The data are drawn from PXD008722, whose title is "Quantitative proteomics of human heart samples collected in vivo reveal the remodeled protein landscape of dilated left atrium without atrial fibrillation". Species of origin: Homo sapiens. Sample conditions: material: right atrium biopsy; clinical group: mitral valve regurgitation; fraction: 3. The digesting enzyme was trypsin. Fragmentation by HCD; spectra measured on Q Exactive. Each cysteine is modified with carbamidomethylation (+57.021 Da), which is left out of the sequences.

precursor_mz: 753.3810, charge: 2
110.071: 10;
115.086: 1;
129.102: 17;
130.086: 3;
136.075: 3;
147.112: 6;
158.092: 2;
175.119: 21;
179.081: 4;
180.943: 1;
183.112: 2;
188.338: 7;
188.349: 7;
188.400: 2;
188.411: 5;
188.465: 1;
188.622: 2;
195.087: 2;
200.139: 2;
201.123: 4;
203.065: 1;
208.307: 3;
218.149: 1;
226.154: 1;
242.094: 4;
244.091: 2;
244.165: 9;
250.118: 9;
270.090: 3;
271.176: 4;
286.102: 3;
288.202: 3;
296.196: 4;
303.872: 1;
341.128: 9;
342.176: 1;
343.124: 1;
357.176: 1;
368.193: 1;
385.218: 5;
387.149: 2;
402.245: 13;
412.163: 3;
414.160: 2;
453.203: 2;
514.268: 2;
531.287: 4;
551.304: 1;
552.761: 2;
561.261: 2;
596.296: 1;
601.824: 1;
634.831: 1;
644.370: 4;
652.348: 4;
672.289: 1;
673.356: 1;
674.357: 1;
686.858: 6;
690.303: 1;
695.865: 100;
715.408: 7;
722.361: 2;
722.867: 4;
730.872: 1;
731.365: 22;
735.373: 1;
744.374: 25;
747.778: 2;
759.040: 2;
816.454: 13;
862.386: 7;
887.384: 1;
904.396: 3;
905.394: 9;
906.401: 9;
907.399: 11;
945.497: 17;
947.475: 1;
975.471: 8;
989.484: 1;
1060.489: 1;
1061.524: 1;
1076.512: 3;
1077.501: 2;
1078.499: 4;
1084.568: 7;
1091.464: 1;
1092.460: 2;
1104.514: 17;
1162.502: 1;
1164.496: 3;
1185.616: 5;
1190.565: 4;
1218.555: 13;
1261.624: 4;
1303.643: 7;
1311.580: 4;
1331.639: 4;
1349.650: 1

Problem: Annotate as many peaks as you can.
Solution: 175.119 -> y1 +R | 288.202 -> y2 +I | 402.245 -> y3 +N | 531.287 -> y4 +E | 644.370 -> y5 +L | 715.408 -> y6 +A | 816.454 -> y7 +T | 945.497 -> y8 +E | 551.304 -> y9^2 +R | 601.824 -> y10^2 +T | 652.348 -> y11^2 +T | 695.865 -> y12^2 +S | 203.065 -> b2 +DS | 561.261 -> b5 +TTR | 690.303 -> b6 +E | 862.386 -> b8 +TA | 975.471 -> b9 +L | 1104.514 -> b10 +E | 552.761 -> b10^2 | 1218.555 -> b11 +N | 1331.639 -> b12 +I | 158.092 -> y1-NH3 | 271.176 -> y2-NH3 | 385.218 -> y3-NH3 | 1084.568 -> y9-NH3 | 1185.616 -> y10-NH3 | 686.858 -> y12-H2O^2 | 286.102 -> b3-H2O | 387.149 -> b4-H2O | 672.289 -> b6-H2O | 947.475 -> a9 | 1076.512 -> a10 | 1190.565 -> a11 | 1303.643 -> a12 | 744.374 -> prec-H2O^2 | 244.091 -> internal EN | 357.176 -> internal LEN

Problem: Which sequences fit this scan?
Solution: DSTTRETALENIR (prob. 99%)

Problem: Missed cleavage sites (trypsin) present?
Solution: 1, located after R5.